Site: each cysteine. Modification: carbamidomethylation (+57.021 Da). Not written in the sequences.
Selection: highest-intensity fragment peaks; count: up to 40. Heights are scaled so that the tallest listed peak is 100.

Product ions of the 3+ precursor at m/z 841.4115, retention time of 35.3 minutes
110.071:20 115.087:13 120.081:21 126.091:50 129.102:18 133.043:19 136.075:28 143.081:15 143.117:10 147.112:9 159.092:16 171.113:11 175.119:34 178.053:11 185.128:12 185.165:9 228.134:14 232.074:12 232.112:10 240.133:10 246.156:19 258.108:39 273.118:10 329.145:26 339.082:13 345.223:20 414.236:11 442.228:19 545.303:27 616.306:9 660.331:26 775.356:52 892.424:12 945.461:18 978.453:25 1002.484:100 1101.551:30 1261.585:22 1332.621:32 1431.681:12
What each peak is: a2 115.087 | imm K(ac)-17 126.091 | imm C(cam) 133.043 | imm Y 136.075 | b2 143.081 | imm K(ac) 143.117 | internal VA 171.113 | y1 175.119 | internal AL 185.128 | internal GK(ac) 228.134 | internal AC 232.074 | y2 246.156 | b3 258.108 | internal SNA 273.118 | b4 329.145 | y3 345.223 | a5 414.236 | b5 442.228 | y5 545.303 | y6 660.331 | y7 775.356 | y8 945.461 | b10 978.453 | y9 1002.484 | y10 1101.551 | y11 1261.585 | y12 1332.621 | y13 1431.681
Peptide call: AADALTYSNALVACVGK(ac)DDAEVAR
Probability: 99%
Modifications: acetylation on K17
Monoisotopic mass: 2521.2119 Da
Backbone bonds with an ion: 17 of 23
Source protein: Luciferase-like domain-containing protein (SCO5971, Q93JF6)
Location: 220-243
Organism: Streptomyces coelicolor

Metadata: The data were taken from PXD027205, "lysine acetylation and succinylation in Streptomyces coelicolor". The sample was prepared from Streptomyces coelicolor. The study maps lysine acetylation and succinylation in Streptomyces coelicolor and tests how deleting the sirtuin-type deacylases CobB1 and CobB2 changes them. Wild type was profiled for the acetylome, and wild type, ∆SccobB1 and ∆SccobB2 were quantified in three biological replicates after antibody enrichment of acetylated or succinylated peptides. Sample details: strain: M145; material: mycelium cells; medium: TSB with 50 mM glucose; time: log phase, 2 days. Digestion: trypsin. Fragmentation was carried out by HCD, with Q Exactive HF-X as the instrument.